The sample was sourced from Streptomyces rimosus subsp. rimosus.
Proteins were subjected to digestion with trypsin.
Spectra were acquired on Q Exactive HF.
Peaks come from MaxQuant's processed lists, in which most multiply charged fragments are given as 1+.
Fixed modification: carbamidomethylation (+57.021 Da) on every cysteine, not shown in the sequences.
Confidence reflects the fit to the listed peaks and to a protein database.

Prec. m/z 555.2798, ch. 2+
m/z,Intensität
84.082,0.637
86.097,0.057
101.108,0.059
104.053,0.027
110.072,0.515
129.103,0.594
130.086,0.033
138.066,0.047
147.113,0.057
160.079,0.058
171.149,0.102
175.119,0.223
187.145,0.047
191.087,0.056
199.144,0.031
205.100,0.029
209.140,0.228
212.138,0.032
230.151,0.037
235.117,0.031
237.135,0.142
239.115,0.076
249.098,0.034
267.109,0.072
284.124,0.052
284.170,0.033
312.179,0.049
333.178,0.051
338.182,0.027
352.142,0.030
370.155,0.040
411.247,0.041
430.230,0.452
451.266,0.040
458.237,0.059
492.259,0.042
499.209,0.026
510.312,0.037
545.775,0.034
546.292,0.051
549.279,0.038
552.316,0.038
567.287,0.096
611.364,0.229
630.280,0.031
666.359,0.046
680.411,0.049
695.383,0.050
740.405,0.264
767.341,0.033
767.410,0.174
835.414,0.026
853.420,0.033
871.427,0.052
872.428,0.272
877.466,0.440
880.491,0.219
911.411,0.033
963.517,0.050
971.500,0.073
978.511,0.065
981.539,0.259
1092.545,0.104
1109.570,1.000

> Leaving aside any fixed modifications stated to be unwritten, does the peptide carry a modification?
Modifications to report: none.

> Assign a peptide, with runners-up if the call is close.
MTHETVVHR (almost certain, 99%)

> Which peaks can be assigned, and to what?
175.119	y1 +R
312.179	y2 +H
411.247	y3 +V
510.312	y4 +V
611.364	y5 +T
740.405	y6 +E
877.466	y7 +H
978.511	y8 +T
370.155	b3 +MTH
430.230	y7-H2O++
352.142	b3-H2O
205.100	a2
104.053	immonium M
110.072	immonium H

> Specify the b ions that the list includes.
b3.

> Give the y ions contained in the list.
y1, y2, y3, y4, y5, y6, y7 and y8.

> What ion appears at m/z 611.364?
m/z 611.364 is due to y5, that is, the last 5 residues (TVVHR), charge 1+.

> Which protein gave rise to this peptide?
Maleylpyruvate isomerase family mycothiol-dependent enzyme (SRIMR7_28750, A0ABY3Z8P5), residues 131 to 139.